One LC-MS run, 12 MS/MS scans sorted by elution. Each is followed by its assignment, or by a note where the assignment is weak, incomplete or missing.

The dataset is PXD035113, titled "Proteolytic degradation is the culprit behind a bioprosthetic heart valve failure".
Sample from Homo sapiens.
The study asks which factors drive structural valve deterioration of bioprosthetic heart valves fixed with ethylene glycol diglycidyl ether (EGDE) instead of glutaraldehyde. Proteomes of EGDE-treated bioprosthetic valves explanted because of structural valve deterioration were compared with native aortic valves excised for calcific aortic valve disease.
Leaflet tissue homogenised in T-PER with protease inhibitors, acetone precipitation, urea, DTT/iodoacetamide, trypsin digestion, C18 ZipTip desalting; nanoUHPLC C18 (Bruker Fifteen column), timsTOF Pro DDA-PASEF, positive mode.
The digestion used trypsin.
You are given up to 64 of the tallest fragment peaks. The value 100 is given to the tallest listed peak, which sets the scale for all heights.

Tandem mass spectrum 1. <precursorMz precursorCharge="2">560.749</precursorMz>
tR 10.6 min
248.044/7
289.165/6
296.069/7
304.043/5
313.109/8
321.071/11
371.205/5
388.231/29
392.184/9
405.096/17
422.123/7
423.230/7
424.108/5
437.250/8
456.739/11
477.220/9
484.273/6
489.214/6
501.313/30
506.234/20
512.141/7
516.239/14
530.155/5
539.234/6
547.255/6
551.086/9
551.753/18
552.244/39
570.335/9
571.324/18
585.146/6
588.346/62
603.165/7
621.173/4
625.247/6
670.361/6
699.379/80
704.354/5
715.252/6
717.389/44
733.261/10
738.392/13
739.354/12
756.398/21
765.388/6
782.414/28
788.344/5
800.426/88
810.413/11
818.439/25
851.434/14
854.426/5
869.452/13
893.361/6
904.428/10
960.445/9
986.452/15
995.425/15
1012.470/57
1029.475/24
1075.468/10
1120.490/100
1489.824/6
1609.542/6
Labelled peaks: {"289.165": "y2", "321.071": "b2", "371.205": "y3-NH3", "388.231": "y3", "501.313": "y4", "552.244": "precursor-NH3++", "570.335": "y5-H2O", "571.324": "y5-NH3", "588.346": "y5", "699.379": "y6-H2O", "715.252": "b6-H2O", "717.389": "y6", "733.261": "b6", "782.414": "y7-H2O", "800.426": "y7", "960.445": "y8", "1120.490": "precursor"}
Sequences that fit:
- C(+57.02)C(+57.02)T(-18.01)ESLVNR | 55%
- C(+57.02)C(+57.02)TE(-18.01)SLVNR | 30%
Same sequence; the site is what is uncertain.

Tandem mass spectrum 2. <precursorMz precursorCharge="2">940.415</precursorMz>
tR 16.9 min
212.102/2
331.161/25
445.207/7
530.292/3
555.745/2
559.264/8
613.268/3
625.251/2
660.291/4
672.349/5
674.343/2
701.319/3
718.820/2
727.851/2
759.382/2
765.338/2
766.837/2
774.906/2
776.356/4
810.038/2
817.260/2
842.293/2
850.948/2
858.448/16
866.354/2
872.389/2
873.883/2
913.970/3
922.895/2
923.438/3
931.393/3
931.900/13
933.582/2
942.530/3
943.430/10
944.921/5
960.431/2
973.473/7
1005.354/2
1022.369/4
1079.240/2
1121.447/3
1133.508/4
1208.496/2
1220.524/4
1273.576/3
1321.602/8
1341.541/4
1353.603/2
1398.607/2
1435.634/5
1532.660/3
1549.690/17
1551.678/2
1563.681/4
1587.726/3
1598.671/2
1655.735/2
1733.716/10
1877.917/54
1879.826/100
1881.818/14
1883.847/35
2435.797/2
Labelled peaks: {"331.161": "y3", "445.207": "y4", "559.264": "b4", "660.291": "y6", "672.349": "b5", "759.382": "b6", "766.837": "b13-NH3++", "858.448": "b7", "931.900": "precursor-NH3++", "973.473": "b8", "1005.354": "y9-NH3", "1022.369": "y9", "1121.447": "y10", "1133.508": "b9", "1208.496": "y11", "1220.524": "b10", "1321.602": "b11", "1435.634": "b12", "1532.660": "b13-NH3", "1549.690": "b13", "1563.681": "y14", "1879.826": "precursor"}
Sequences that fit:
- C(+57.02)REILSVDC(+57.02)STNNPSQ | 99%
Protein: Clusterin (CLU, P10909)
Order taken from the database: C1-R2, E3-I4, P14-Q16

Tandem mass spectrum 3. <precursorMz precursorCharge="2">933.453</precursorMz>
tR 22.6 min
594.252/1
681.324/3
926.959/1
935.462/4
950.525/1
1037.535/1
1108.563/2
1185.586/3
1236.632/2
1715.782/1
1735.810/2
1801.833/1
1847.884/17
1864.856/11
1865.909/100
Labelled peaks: {"681.324": "y6", "1037.535": "y9", "1108.563": "y10", "1185.586": "b11", "1236.632": "y11", "1865.909": "precursor"}
Sequences that fit:
- ENADSLQASLRPHADEL | 90%
Protein: Apolipoprotein A-IV (APOA4, P06727)
Order taken from the database: E1-L6, S9-R11, P12-L17

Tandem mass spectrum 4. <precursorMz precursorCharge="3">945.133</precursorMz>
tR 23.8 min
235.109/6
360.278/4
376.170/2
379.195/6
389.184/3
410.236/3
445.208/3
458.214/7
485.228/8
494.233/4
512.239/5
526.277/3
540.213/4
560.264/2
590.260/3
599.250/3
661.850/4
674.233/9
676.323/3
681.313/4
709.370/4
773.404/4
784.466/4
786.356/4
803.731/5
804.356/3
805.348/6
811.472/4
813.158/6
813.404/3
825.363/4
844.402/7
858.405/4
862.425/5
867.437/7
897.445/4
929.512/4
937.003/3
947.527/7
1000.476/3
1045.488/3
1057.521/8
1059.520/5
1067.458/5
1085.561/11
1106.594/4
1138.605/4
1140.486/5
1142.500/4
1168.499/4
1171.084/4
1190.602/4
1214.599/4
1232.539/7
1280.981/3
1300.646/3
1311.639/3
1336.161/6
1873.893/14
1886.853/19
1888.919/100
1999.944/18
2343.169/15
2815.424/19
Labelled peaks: {"235.109": "b2", "389.184": "b4-H2O", "494.233": "b5", "929.512": "b9-H2O", "947.527": "b9", "1000.476": "y17++", "1059.520": "b20-NH3++", "1214.599": "b22++", "1886.853": "y16", "1999.944": "y17"}
Sequences that fit:
- YAATSQVLLPSKDVMQGTDEH(+57.02)VVC(+57.02)K | 10%
- YAATSQVLLPSKDVM(+57.02)QGTDEHVVC(+57.02)K | 10%
- YAATSQVLLPSK(+57.02)DVMQGTDEHVVC(+57.02)K | 5%
- something unlisted | 75%
Same sequence; the site is what is uncertain.

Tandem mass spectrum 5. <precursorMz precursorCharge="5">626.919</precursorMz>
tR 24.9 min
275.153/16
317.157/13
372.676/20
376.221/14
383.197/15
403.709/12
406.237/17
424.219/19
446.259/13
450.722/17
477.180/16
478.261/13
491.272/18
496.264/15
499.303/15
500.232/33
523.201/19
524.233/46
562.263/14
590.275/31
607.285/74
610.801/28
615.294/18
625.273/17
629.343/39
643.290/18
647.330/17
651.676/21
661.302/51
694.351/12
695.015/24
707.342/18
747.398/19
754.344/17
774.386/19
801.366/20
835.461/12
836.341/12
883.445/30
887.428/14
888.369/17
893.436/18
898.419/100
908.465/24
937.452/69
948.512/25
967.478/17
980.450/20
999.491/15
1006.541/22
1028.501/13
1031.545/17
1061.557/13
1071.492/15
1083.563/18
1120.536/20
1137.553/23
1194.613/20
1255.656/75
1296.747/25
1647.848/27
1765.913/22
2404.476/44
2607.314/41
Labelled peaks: {"372.676": "y6++", "376.221": "y3", "477.180": "internal-SDHH", "500.232": "y9++", "607.285": "y5", "629.343": "b17+++", "643.290": "b6-H2O", "661.302": "b6", "694.351": "y19+++", "774.386": "b7", "801.366": "y7", "898.419": "y8", "937.452": "b8", "967.478": "y18-H2O++", "2607.314": "y23"}
Sequences that fit:
- ALSDHHIYLEGTLLKPN(-17.03)M(+15.99)VTPGHAC(+57.02)TQK | 25%
- ALSDHHIYLEGTLLKP(+15.99)N(-17.03)MVTPGHAC(+57.02)TQK | 10%
- something unlisted | 65%
Same sequence; the site is what is uncertain.

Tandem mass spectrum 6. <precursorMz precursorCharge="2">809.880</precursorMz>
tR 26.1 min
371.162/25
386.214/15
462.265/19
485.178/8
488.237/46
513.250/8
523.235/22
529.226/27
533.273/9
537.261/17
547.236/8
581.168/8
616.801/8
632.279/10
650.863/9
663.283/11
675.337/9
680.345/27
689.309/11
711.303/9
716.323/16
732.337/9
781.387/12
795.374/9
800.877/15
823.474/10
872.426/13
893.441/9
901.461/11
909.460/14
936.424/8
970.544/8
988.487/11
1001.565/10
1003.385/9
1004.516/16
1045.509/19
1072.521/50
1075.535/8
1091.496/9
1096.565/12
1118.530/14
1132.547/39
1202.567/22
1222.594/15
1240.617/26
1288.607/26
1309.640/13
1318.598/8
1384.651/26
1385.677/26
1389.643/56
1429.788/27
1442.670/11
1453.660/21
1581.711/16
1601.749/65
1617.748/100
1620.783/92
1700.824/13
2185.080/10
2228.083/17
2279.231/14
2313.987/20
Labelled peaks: {"386.214": "y3", "529.226": "b5-H2O", "533.273": "y4", "547.236": "b5", "680.345": "y5", "781.387": "y6", "800.877": "precursor-H2O++", "909.460": "y7", "1072.521": "y8", "1288.607": "y10", "1389.643": "y11", "1442.670": "y12-H2O"}
Sequences that fit:
- (+57.02)-TATSEYQTFFNPR | 65%
- something unlisted | 35%

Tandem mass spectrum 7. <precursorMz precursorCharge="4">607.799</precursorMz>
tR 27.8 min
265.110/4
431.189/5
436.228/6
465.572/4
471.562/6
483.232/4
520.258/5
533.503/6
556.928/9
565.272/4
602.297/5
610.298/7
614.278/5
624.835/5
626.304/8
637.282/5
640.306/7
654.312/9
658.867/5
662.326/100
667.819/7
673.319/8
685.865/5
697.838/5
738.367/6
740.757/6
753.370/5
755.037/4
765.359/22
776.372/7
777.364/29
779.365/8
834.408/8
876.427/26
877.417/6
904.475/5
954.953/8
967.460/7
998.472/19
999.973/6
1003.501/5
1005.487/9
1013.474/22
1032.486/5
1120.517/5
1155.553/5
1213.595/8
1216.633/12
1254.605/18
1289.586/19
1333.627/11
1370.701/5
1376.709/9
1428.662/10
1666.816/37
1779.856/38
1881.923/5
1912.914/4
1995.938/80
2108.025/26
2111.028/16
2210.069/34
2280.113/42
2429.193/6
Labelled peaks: {"436.228": "y3", "565.272": "y4", "662.326": "y5", "765.359": "y12++", "777.364": "y6", "876.427": "y7", "954.953": "y15++", "998.472": "y16++", "1013.474": "y8", "1779.856": "y14", "1995.938": "y16", "2210.069": "y18"}
Sequences that fit:
- FATLSELHC(+57.02)DKLHVDPENFR | 99%
Protein: Hemoglobin subunit beta (HBB, P68871)
Order taken from the database: F1-A2, T3-L4, L7-H8, C9-L12, N18-R20

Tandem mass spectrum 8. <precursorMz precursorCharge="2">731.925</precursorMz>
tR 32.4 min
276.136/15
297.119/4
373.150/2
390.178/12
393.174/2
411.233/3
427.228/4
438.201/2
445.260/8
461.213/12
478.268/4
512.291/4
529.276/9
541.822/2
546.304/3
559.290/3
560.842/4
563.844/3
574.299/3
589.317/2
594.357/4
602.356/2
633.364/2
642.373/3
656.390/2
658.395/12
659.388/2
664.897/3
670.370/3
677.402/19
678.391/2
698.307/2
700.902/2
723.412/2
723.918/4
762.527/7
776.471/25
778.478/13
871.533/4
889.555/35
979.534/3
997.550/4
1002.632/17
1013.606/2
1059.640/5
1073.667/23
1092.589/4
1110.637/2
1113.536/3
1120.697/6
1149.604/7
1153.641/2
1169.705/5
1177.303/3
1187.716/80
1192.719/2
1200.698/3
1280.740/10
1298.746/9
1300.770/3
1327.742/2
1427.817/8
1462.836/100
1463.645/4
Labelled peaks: {"276.136": "b2", "373.150": "b3-NH3", "390.178": "b3", "427.228": "internal-QNAL", "461.213": "b4", "574.299": "b5", "594.357": "y10++", "658.395": "y11++", "659.388": "y5-H2O", "677.402": "y5", "723.412": "precursor-NH3++", "776.471": "y6", "871.533": "y7-H2O", "889.555": "y7", "1002.632": "y8", "1073.667": "y9", "1169.705": "y10-H2O", "1187.716": "y10", "1298.746": "b11-H2O", "1462.836": "precursor"}
Sequences that fit:
- FQNALLVRYT(-18.01)KK | 65%
- something unlisted | 35%

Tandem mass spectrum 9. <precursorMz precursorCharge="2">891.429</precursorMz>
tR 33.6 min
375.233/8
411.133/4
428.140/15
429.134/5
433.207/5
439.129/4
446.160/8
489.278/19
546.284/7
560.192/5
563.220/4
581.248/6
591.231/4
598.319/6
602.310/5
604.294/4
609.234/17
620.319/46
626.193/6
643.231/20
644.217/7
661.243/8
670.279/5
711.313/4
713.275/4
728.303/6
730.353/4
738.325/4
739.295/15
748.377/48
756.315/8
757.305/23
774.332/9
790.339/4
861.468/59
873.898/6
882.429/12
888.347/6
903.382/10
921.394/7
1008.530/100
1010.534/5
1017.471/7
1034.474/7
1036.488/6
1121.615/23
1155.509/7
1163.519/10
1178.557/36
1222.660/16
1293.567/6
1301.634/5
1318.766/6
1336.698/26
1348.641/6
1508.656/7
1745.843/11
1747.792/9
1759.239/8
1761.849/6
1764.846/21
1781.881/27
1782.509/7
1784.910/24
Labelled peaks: no ion series assigned
Sequences that fit: none found

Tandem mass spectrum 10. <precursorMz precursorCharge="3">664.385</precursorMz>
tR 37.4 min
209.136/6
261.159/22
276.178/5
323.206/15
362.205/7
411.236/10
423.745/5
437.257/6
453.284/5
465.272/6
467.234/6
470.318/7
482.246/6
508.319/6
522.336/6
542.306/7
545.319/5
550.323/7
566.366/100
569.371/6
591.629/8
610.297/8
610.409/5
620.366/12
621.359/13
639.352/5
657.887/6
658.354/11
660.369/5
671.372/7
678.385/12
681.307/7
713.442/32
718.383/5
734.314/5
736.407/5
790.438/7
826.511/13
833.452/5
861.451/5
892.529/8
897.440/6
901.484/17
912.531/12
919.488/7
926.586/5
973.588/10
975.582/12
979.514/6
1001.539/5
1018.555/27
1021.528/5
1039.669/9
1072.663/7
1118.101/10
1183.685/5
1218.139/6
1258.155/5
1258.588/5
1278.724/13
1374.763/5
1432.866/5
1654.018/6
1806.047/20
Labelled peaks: {"261.159": "internal-FL", "323.206": "internal-PPK", "566.366": "y5", "620.366": "y11-NH3++", "621.359": "b6", "660.369": "b7-H2O", "678.385": "b7", "713.442": "y6", "826.511": "y7", "901.484": "b10-H2O", "919.488": "b10", "973.588": "y8", "1018.555": "b11", "1072.663": "y9", "1278.724": "b13", "1806.047": "y17-NH3"}
Sequences that fit:
- PAPELLGGPSVFLFPPKPK | 90%
Order taken from the database: P1-L6, G8-S10, P15-K19

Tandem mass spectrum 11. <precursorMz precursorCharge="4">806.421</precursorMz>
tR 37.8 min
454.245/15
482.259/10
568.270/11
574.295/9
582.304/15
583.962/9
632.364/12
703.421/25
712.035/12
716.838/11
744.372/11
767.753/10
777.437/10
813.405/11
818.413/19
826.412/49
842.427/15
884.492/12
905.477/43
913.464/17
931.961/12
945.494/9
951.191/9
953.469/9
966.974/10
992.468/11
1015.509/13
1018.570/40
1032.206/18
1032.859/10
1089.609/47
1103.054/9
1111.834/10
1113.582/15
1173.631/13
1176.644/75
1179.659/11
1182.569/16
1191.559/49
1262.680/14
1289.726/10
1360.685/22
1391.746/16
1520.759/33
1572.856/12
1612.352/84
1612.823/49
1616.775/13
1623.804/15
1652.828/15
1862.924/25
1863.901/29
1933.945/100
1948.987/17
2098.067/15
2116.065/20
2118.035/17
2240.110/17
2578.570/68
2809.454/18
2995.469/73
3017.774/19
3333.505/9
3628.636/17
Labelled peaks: no ion series assigned
Sequences that fit: no peptide assigned

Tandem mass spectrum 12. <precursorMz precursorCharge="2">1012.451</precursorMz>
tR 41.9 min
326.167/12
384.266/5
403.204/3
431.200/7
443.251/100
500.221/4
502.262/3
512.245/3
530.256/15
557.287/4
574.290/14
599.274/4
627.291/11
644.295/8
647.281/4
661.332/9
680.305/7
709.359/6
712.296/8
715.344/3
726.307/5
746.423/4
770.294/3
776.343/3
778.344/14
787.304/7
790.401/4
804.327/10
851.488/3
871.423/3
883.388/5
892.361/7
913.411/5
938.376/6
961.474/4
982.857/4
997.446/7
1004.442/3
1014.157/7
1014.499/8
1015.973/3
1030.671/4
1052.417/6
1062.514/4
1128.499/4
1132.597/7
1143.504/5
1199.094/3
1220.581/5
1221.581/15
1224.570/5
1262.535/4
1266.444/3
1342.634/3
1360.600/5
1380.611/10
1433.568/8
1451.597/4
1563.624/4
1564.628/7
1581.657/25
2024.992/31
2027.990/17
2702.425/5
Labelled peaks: {"443.251": "y4", "502.262": "a5", "512.245": "b5-H2O", "530.256": "b5", "574.290": "y5", "644.295": "b6", "647.281": "internal-PIEC(+57.02)F", "787.304": "b7-NH3", "804.327": "b7", "883.388": "b8-H2O", "997.446": "b9-NH3", "1143.504": "b10", "1220.581": "y10", "1380.611": "y11", "1433.568": "b12-NH3", "1563.624": "b13-H2O", "1564.628": "b13-NH3", "1581.657": "b13"}
Sequences that fit:
- TNTNVNC(+57.02)PIEC(+57.02)FMPLDV | 90%
Protein: Fibronectin (FN1, P02751)
Order taken from the database: T1-V5, P8-E10, C11-F12, P14-V17